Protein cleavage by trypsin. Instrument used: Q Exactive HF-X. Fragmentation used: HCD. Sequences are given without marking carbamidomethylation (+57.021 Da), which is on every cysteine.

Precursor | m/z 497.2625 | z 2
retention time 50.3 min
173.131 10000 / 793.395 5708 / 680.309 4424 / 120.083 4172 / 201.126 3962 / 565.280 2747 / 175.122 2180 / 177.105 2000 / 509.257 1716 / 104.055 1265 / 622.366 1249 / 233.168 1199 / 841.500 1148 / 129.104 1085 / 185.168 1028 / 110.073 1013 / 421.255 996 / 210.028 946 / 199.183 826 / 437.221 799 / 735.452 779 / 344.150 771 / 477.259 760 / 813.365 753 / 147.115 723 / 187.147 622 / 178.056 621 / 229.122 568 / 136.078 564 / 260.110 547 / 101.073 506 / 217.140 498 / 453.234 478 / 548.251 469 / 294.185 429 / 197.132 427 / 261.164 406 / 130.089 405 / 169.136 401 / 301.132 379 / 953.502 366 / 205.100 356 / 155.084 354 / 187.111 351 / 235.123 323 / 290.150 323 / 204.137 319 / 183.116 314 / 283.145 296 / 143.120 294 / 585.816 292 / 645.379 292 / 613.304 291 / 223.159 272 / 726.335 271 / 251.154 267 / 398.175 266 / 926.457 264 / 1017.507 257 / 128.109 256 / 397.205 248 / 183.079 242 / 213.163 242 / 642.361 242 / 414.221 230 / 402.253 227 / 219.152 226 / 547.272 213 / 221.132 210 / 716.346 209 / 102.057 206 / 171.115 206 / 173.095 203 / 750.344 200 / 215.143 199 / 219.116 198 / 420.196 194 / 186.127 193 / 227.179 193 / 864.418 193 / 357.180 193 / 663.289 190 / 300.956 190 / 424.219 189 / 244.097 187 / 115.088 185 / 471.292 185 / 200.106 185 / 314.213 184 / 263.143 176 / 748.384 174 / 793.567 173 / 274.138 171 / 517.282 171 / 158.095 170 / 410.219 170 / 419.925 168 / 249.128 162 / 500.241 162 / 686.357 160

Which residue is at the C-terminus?
Arginine [R].

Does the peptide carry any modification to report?
No modifications to list.

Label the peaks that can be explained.
175.122: y1+; 290.150: y2+; 437.221: y3+; 565.280: y4+; 283.145: y4++; 680.309: y5+; 793.395: y6+; 397.205: y6++; 201.126: b2+; 314.213: b3+; 158.095: y1-NH3+; 420.196: y3-NH3+; 547.272: y4-H2O+; 548.251: y4-NH3+; 274.138: y4-H2O++; 663.289: y5-NH3+; 183.116: b2-H2O+; 686.357: b6-H2O+; 173.131: a2+; 199.183: LL-CO internal; 227.179: LL internal; 229.122: LD internal; 244.097: DQ internal; 357.180: LDQ internal; 101.073: imm(Q); 120.083: imm(F)

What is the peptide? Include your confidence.
#1 SLLDQFDR	0.99
Likely co-fragmented peptide: GFLDDVPVKDINR (3+), giving 205.100: b2+; 402.253: y3+; 517.282: y4+; 645.379: y5+; 841.500: y7+